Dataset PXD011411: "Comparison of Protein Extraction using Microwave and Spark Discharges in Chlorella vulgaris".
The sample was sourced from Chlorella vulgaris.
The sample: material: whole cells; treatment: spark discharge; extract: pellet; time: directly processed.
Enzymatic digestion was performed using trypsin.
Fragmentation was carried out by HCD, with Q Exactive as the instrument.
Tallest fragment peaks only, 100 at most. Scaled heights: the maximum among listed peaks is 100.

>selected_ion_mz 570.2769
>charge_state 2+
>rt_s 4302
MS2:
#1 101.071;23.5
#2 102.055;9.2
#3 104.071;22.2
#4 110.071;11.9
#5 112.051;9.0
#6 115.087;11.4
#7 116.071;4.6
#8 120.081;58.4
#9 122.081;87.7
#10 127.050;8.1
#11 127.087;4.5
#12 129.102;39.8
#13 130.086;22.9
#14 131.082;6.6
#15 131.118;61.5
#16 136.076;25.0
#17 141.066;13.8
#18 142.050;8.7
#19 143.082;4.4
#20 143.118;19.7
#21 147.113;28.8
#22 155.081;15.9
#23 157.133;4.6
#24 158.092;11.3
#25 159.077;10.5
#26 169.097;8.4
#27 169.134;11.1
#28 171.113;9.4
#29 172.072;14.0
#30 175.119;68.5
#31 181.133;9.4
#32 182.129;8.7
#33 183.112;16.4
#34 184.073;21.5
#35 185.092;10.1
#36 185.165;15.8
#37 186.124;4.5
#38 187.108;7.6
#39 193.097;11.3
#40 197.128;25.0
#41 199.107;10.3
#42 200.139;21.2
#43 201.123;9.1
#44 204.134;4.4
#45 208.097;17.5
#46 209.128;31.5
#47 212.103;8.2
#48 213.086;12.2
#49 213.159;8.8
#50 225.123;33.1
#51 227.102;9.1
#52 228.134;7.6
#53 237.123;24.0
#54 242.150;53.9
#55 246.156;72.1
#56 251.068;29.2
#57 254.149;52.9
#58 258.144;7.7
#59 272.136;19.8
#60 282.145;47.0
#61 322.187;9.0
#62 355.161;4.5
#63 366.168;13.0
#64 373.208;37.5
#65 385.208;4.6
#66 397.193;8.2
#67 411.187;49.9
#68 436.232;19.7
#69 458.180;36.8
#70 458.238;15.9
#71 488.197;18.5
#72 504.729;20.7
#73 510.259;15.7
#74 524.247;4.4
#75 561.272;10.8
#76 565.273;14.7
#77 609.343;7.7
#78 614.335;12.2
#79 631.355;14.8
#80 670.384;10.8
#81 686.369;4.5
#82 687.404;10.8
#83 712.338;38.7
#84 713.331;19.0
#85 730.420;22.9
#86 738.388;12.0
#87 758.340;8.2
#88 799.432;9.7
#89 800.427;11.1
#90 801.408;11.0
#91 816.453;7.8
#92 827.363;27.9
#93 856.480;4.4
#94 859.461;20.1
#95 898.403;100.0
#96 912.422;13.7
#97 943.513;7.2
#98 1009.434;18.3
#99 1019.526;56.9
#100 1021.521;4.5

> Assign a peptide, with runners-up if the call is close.
#1 LQADFENFR (confidence 99%)

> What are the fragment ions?
- y1, 175.12
- y2, 322.19
- y3, 436.23
- y4, 565.27
- y5, 712.34
- y6, 827.36
- y7, 898.40
- b2, 242.15
- y1-NH3, 158.09
- y8-NH3, 1009.43
- y8-H2O++, 504.73
- b2-NH3, 225.12
- b4-NH3, 411.19
- prec-H2O++, 561.27
- imm Q, 101.07
- imm E, 102.06
- imm F, 120.08

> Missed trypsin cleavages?
Zero.